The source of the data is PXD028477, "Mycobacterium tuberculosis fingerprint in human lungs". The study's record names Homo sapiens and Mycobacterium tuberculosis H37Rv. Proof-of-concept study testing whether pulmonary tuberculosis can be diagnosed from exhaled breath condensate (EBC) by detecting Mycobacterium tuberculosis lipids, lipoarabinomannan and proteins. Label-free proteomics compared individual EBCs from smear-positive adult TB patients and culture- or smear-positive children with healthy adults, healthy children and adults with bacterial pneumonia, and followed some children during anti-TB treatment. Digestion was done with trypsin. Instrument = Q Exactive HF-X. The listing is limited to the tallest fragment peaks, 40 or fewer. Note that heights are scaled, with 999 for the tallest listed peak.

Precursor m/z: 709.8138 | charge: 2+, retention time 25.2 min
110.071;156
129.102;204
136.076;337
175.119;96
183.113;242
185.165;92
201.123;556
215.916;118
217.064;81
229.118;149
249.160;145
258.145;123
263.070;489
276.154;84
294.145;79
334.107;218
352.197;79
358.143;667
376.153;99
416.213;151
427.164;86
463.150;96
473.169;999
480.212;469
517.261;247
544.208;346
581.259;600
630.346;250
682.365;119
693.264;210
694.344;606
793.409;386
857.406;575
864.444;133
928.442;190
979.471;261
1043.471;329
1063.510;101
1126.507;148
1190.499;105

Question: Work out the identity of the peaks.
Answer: 276.154 y2, 480.212 y4, 581.259 y5, 694.344 y6, 857.406 y7, 928.442 y8, 1043.471 y9, 1190.499 y10, 229.118 b2, 376.153 b3, 129.102 y1-H2O, 258.145 y2-H2O, 416.213 y4-CH4SO, 517.261 y5-CH4SO, 630.346 y6-CH4SO, 793.409 y7-CH4SO, 864.444 y8-CH4SO, 979.471 y9-CH4SO, 1126.507 y10-CH4SO, 358.143 b3-H2O, 473.169 b4-H2O, 544.208 b5-H2O, 201.123 a2, 263.070 internal-M(+15.99)D, 334.107 internal-M(+15.99)DA, 136.076 imm Y

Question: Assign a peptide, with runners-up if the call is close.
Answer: EVM(+15.99)DAYLTGM(+15.99)EK, probability 99%

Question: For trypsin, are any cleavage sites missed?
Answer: No, none.

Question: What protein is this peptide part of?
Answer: Transaldolase (tal, P9WG33, Mycobacterium tuberculosis), residues 177 to 188.

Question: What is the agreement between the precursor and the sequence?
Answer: The m/z should be 709.8125 in theory, so the error is +1.8 ppm.